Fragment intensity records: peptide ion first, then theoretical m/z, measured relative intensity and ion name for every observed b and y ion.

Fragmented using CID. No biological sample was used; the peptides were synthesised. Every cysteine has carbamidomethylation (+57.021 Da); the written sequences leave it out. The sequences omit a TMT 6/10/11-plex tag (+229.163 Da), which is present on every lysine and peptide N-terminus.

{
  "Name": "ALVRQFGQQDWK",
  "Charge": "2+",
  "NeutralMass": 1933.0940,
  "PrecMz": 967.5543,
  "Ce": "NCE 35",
  "msms": [[1558.83,5.7,"b11"],[1421.75,1.4,"y9"],[1372.75,100.0,"b10"],[1265.65,2.9,"y8"],[1257.73,4.3,"b9"],[1137.59,4.3,"y7"],[1129.67,5.7,"b8"],[1001.61,4.3,"b7"],[990.52,7.1,"y6"],[944.59,10.0,"b6"],[933.50,2.9,"y5"],[817.45,4.3,"y11++"],[805.44,4.3,"y4"],[797.52,1.4,"b5"],[779.92,7.1,"b11++"],[760.91,1.4,"y10++"],[711.38,2.9,"y9++"],[686.88,27.1,"b10++"],[677.38,2.9,"y3"],[669.46,4.3,"b4"],[562.36,87.2,"y2"],[513.36,5.7,"b3"],[472.80,2.9,"b6++"],[414.29,4.3,"b2"],[376.28,12.9,"y1"],[301.21,2.9,"b1"]]
}

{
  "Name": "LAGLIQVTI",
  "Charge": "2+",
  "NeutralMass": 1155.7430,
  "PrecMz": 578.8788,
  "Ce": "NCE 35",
  "msms": [[924.61,100.0,"b7"],[825.54,38.9,"b6"],[697.48,33.3,"b5"],[584.40,5.6,"b4"],[460.28,22.2,"y4"],[414.29,5.6,"b2"],[343.25,5.6,"b1"],[332.22,11.1,"y3"],[233.15,38.9,"y2"]]
}

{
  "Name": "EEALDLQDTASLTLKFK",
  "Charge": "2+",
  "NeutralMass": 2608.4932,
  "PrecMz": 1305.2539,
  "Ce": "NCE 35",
  "msms": [[1938.13,18.0,"y13"],[1823.10,71.0,"y12"],[1729.91,5.0,"b14"],[1710.02,22.0,"y11"],[1616.82,7.0,"b13"],[1581.96,36.0,"y10"],[1515.77,6.0,"b12"],[1466.93,97.0,"y9"],[1402.69,9.0,"b11"],[1365.89,20.0,"y8"],[1315.66,11.0,"b10"],[1294.85,17.0,"y7"],[1244.62,15.0,"b9"],[1207.82,17.0,"y6"],[1143.57,100.0,"b8"],[1126.15,17.0,"y16++"],[1117.62,15.0,"b16++"],[1094.73,27.0,"y5"],[1061.63,10.0,"y15++"],[1044.09,17.0,"b15++"],[1028.55,26.0,"b7"],[1026.11,5.0,"y14++"],[993.69,13.0,"y4"],[969.57,5.0,"y13++"],[912.06,25.0,"y12++"],[900.49,23.0,"b6"],[880.60,30.0,"y3"],[855.51,2.0,"y11++"],[791.48,2.0,"y10++"],[787.40,98.0,"b5"],[733.97,12.0,"y9++"],[683.45,1.0,"y8++"],[672.38,19.0,"b4"],[559.29,17.0,"b3"],[523.34,13.0,"y2"],[488.26,14.0,"b2"],[376.28,4.0,"y1"]]
}

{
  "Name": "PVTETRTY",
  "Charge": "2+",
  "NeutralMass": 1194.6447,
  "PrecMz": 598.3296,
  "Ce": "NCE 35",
  "msms": [[1014.58,1.0,"b7"],[869.44,6.0,"y7"],[770.37,12.0,"y6"],[757.43,11.0,"b5"],[669.32,4.0,"y5"],[656.38,92.0,"b4"],[540.28,100.0,"y4"],[527.34,11.0,"b3"],[507.79,68.0,"b7++"],[457.27,41.0,"b6++"],[439.23,2.0,"y3"],[435.22,5.0,"y7++"],[426.29,19.0,"b2"],[327.22,1.0,"b1"],[283.13,4.0,"y2"],[182.08,2.0,"y1"]]
}

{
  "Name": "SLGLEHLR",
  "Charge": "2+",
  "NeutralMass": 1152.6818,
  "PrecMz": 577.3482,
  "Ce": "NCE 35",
  "msms": [[979.58,34.0,"b7"],[866.49,30.0,"b6"],[837.49,20.0,"y7"],[729.43,100.0,"b5"],[724.41,28.0,"y6"],[667.39,4.0,"y5"],[600.39,18.0,"b4"],[554.30,14.0,"y4"],[490.29,30.0,"b7++"],[487.31,13.0,"b3"],[433.75,91.0,"b6++"],[430.29,15.0,"b2"],[425.26,87.0,"y3"],[419.25,10.0,"y7++"],[317.20,19.0,"b1"],[288.20,7.0,"y2"],[175.12,17.0,"y1"]]
}

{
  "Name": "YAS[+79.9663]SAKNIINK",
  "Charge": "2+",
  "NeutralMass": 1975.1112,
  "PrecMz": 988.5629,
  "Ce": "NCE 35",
  "msms": [[1600.85,15.0,"b10"],[1583.89,5.0,"y10"],[1512.86,6.0,"y9"],[1486.81,29.0,"b9"],[1373.72,23.0,"b8"],[1345.86,100.0,"y8"],[1260.64,11.0,"b7"],[1258.82,26.0,"y7"],[1187.79,29.0,"y6"],[1146.60,22.0,"b6"],[830.53,52.0,"y5"],[800.93,20.0,"b10++"],[792.45,7.0,"y10++"],[789.34,9.0,"b5"],[756.93,10.0,"y9++"],[743.91,57.0,"b9++"],[718.30,1.0,"b4"],[716.49,30.0,"y4"],[687.37,3.0,"b8++"],[673.43,25.0,"y8++"],[629.92,4.0,"y7++"],[603.40,40.0,"y3"],[594.40,5.0,"y6++"],[490.32,54.0,"y2"],[464.27,31.0,"b2"],[393.23,25.0,"b1"],[376.28,31.0,"y1"]]
}

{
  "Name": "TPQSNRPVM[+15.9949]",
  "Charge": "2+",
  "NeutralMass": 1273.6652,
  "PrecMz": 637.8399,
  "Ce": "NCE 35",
  "msms": [[1109.63,9.1,"b8"],[944.46,86.4,"y8"],[913.51,4.5,"b6"],[757.40,4.5,"b5"],[719.35,9.1,"y6"],[556.33,40.9,"b3"],[555.32,100.0,"b8++"],[518.28,9.1,"y4"],[505.78,9.1,"b7++"],[472.73,13.6,"y8++"],[457.26,36.4,"b6++"],[362.17,9.1,"y3"],[331.22,50.0,"b1"]]
}

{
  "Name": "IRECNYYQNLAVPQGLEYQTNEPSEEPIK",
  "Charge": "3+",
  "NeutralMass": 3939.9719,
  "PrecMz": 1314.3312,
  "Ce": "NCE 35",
  "msms": [[1979.00,2.0,"b14"],[1962.99,3.0,"y15"],[1799.87,1.0,"y28++"],[1792.88,3.0,"y13"],[1783.36,3.0,"b28++"],[1753.89,85.0,"b12"],[1726.82,6.0,"b27++"],[1678.29,9.0,"b26++"],[1663.84,9.0,"y12"],[1657.30,2.0,"y26++"],[1654.82,11.0,"b11"],[1613.77,6.0,"b25++"],[1583.78,6.0,"b10"],[1577.28,2.0,"y25++"],[1549.25,2.0,"b24++"],[1500.77,5.0,"y11"],[1470.70,3.0,"b9"],[1457.21,24.0,"b22++"],[1438.73,2.0,"y23++"],[1392.68,4.0,"b21++"],[1372.72,9.0,"y10"],[1356.66,4.0,"b8"],[1335.66,3.0,"b20++"],[1293.17,18.0,"y21++"],[1285.14,6.0,"b19++"],[1271.67,9.0,"y9"],[1228.60,4.0,"b7"],[1221.11,2.0,"b18++"],[1179.60,2.0,"y19++"],[1157.63,6.0,"y8"],[1144.09,13.0,"y18++"],[1139.58,6.0,"b17++"],[1094.55,100.0,"y17++"],[1075.06,2.0,"b16++"],[1065.53,3.0,"b6"],[1046.03,4.0,"y16++"],[1028.58,35.0,"y7"],[990.00,2.0,"b14++"],[953.49,2.0,"y14++"],[931.53,3.0,"y6"],[902.47,1.0,"b5"],[877.45,32.0,"b12++"],[844.50,2.0,"y5"],[827.91,28.0,"b11++"],[792.40,12.0,"b10++"],[735.85,16.0,"b9++"],[715.46,5.0,"y4"],[678.83,3.0,"b8++"],[586.41,13.0,"y3"],[489.36,1.0,"y2"],[376.28,1.0,"y1"]]
}

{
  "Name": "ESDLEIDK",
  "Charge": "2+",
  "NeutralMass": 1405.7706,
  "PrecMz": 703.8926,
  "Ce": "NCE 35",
  "msms": [[1048.57,24.0,"y7"],[1031.51,86.0,"b7"],[961.54,8.0,"y6"],[916.48,21.0,"b6"],[846.51,75.0,"y5"],[803.40,39.0,"b5"],[733.43,10.0,"y4"],[674.36,35.0,"b4"],[604.39,35.0,"y3"],[561.27,100.0,"b3"],[524.79,5.0,"y7++"],[491.30,16.0,"y2"],[481.27,1.0,"y6++"],[446.24,7.0,"b2"],[376.28,72.0,"y1"],[359.21,13.0,"b1"]]
}

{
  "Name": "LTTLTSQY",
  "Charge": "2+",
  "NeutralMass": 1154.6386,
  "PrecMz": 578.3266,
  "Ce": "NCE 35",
  "msms": [[974.57,27.3,"b7"],[846.51,40.3,"b6"],[813.40,2.6,"y7"],[759.48,100.0,"b5"],[712.35,3.9,"y6"],[658.43,66.2,"b4"],[611.30,3.9,"y5"],[545.35,9.1,"b3"],[498.22,23.4,"y4"],[444.30,7.8,"b2"],[397.17,35.1,"y3"],[343.25,3.9,"b1"],[310.14,16.9,"y2"],[182.08,6.5,"y1"]]
}

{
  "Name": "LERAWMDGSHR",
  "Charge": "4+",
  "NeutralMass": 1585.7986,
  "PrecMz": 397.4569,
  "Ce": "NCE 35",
  "msms": [[638.32,5.0,"b9++"],[594.81,17.0,"b8++"],[571.26,8.0,"y5"],[566.29,100.0,"b7++"],[508.78,20.0,"b6++"],[480.21,2.0,"y8++"],[472.30,7.0,"b2"],[471.57,6.0,"b10+++"],[456.23,14.0,"y4"],[444.69,4.0,"y7++"],[443.26,11.0,"b5++"],[372.51,3.0,"y9+++"],[350.22,2.0,"b4++"],[343.25,2.0,"b1"],[314.70,24.0,"b3++"],[312.18,19.0,"y2"],[286.13,4.0,"y5++"],[228.62,30.0,"y4++"],[200.11,5.0,"y3++"],[191.09,2.0,"y5+++"],[175.12,8.0,"y1"],[156.59,11.0,"y2++"]]
}

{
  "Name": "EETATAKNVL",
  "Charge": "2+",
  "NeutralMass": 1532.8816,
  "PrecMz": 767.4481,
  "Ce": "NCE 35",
  "msms": [[1175.68,3.0,"y9"],[1046.64,6.0,"y8"],[945.59,4.0,"y7"],[874.56,5.0,"y6"],[832.42,4.0,"b6"],[773.51,2.0,"y5"],[761.39,2.0,"b5"],[702.47,100.0,"y4"],[660.34,6.0,"b4"],[595.35,18.0,"b7++"],[589.30,6.0,"b3"],[588.35,1.0,"y9++"],[523.82,4.0,"y8++"],[488.26,10.0,"b2"],[359.21,6.0,"b1"]]
}

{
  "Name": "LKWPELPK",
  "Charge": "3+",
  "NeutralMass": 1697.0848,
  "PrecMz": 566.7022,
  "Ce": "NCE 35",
  "msms": [[1225.77,8.0,"b6"],[1112.69,3.0,"b5"],[998.59,6.0,"y6"],[886.59,7.0,"b3"],[812.51,49.0,"y5"],[715.46,7.0,"y4"],[700.51,8.0,"b2"],[678.43,31.0,"y7++"],[661.92,3.0,"b7++"],[613.39,91.0,"b6++"],[586.41,25.0,"y3"],[556.85,62.0,"b5++"],[499.80,3.0,"y6++"],[492.33,3.0,"b4++"],[473.33,98.0,"y2"],[443.80,100.0,"b3++"],[406.76,3.0,"y5++"],[376.28,16.0,"y1"],[350.76,38.0,"b2++"],[343.25,17.0,"b1"],[237.17,3.0,"y2++"],[188.64,2.0,"y1++"]]
}